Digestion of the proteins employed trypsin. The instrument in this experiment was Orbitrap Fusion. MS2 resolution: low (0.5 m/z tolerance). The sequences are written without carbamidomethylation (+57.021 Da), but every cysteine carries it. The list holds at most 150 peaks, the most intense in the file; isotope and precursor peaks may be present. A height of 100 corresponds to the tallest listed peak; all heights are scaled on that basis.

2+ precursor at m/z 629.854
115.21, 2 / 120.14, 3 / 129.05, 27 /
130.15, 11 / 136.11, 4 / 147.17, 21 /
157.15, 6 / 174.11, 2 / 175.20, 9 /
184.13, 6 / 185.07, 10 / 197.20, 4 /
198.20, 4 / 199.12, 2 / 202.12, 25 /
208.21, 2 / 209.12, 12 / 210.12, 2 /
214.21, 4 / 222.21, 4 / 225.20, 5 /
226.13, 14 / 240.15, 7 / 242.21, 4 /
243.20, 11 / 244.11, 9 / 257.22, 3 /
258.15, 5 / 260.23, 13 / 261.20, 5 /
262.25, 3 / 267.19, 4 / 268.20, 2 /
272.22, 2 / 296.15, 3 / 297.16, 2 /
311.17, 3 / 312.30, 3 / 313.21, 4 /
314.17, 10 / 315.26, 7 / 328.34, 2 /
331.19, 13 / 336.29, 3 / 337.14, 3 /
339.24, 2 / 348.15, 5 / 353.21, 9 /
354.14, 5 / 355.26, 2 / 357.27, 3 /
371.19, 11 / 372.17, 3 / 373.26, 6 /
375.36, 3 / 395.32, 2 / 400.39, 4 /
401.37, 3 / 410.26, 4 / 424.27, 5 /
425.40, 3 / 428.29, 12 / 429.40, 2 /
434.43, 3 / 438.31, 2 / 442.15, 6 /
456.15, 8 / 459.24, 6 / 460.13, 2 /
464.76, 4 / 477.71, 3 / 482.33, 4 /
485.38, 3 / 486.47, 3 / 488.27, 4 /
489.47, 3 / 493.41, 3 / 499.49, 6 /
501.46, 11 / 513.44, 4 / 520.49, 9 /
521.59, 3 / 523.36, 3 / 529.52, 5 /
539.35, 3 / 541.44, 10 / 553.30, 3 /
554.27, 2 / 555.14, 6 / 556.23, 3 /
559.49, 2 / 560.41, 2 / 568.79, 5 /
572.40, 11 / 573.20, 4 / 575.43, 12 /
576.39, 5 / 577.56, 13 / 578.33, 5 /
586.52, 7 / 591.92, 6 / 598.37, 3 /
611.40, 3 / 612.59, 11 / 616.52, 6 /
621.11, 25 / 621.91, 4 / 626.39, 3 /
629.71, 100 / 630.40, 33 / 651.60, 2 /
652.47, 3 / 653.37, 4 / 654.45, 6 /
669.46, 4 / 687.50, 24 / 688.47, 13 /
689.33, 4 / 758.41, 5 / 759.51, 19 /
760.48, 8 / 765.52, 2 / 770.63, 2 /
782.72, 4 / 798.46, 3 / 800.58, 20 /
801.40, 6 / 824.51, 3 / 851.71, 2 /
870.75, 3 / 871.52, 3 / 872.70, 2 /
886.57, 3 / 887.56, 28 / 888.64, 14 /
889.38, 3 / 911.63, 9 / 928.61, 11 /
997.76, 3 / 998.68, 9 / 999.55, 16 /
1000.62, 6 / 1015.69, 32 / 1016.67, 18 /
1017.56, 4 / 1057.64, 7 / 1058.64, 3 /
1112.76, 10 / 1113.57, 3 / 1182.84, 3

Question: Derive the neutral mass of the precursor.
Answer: Mass (neutral) 1257.693 Da, computed as (m/z − 1.00728) × 2.

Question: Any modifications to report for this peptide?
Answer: None.

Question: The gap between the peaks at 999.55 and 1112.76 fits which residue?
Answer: Here the gap is 113.21, a match for leucine or isoleucine (L/I) with its residue mass of 113.08.

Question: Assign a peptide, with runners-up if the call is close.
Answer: SNEQLADKIIK [very high, 99%]

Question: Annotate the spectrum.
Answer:
mz,ion
129.05,y1-H2O
147.17,y1
174.11,a2
184.13,b2-H2O
185.07,b2-NH3
202.12,b2
242.21,y2-H2O
260.23,y2
313.21,b3-H2O
314.17,b3-NH3
331.19,b3
373.26,y3
442.15,b4-NH3
459.24,b4
460.13,b4 iso1
501.46,y4
529.52,y9++
572.40,b5
573.20,b5 iso1
586.52,y10++
616.52,y5
621.11,precursor-H2O++
669.46,y6-H2O
687.50,y6
688.47,y6 iso1
758.41,b7
800.58,y7
801.40,y7 iso1
911.63,y8-NH3
928.61,y8
999.55,b9
1000.62,b9 iso1
1057.64,y9
1058.64,y9 iso1
1112.76,b10
1113.57,b10 iso1

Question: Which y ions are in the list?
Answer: y1, y2, y3, y4, y5, y6, y7, y8, y9 and y10.